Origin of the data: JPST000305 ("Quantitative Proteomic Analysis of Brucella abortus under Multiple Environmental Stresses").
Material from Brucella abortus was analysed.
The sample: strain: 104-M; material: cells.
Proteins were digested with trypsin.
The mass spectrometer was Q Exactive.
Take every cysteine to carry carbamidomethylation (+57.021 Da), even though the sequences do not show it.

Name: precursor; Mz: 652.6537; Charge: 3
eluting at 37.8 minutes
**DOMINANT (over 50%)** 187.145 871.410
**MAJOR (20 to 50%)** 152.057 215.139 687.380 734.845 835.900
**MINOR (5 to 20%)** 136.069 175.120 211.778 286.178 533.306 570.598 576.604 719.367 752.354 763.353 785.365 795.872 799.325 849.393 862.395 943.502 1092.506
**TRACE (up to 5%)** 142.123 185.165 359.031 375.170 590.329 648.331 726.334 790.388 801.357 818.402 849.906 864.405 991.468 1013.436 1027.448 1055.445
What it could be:
#1 TIATTPYQDQQPGTSGLR and a sodium ion in place of a proton (+21.982 Da), position not fixed by the fragments (fairly confident)
Protein: phosphoglucomutase (alpha-D-glucose-1,6-bisphosphate-dependent) (pgm, Q57FV8)
Species: Brucella abortus
Observed mass: 1954.939 Da
Peak annotations:
mz,ion
187.145,a(2)
871.410,y(16) 2+
734.845,y(13) 2+
687.380,y(7)
215.139,b(2)
835.900,y(15) 2+
785.365,y(14) 2+
943.502,y(9)
862.395,y(16)-H2O 2+
175.120,y(1)
533.306,y(5)
286.178,b(3)
726.334,y(13)-NH3 2+
590.329,y(6)